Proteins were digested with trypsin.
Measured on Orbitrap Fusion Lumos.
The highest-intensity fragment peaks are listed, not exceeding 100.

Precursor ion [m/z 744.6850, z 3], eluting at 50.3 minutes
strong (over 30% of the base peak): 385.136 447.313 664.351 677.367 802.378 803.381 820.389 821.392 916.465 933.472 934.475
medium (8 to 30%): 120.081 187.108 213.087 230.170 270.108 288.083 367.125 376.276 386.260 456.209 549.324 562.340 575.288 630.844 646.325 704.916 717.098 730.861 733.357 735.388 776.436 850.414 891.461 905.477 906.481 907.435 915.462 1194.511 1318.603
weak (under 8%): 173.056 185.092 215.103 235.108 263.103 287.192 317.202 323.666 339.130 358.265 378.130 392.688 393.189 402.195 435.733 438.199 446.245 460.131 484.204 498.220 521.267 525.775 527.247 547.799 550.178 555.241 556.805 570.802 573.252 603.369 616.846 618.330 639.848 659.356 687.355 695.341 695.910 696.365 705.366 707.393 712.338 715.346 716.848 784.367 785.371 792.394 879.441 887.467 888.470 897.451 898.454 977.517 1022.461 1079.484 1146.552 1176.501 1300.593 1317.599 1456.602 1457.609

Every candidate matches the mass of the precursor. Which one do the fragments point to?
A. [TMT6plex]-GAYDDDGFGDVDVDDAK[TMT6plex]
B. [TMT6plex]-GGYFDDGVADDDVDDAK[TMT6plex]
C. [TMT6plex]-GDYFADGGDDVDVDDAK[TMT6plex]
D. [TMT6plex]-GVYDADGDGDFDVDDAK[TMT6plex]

The answer is [TMT6plex]-GVYDADGDGDFDVDDAK[TMT6plex], option D. How many b and y ions match? 8 for A, 9 for B, 9 for C and 17 for D.

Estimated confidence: 99%
Assignments:
| m/z | ion |
|---|---|
| 120.081 | immonium F |
| 230.170 | tag ion |
| 287.192 | b1 |
| 288.083 | int. DGD |
| 358.265 | a2 |
| 376.276 | y1 |
| 378.130 | int. DFD |
| 386.260 | b2 |
| 447.313 | y2 |
| 549.324 | b3 |
| 562.340 | y3 |
| 659.356 | y4-H2O |
| 664.351 | b4 |
| 677.367 | y4 |
| 707.393 | a5 |
| 735.388 | b5 |
| 776.436 | y5 |
| 850.414 | b6 |
| 879.441 | a7 |
| 891.461 | y6 |
| 907.435 | b7 |
| 1022.461 | b8 |
| 1079.484 | b9 |
| 1176.501 | b10-H2O |
| 1194.511 | b10 |
| 1456.602 | b12 |
| 1457.609 | b12 iso1 |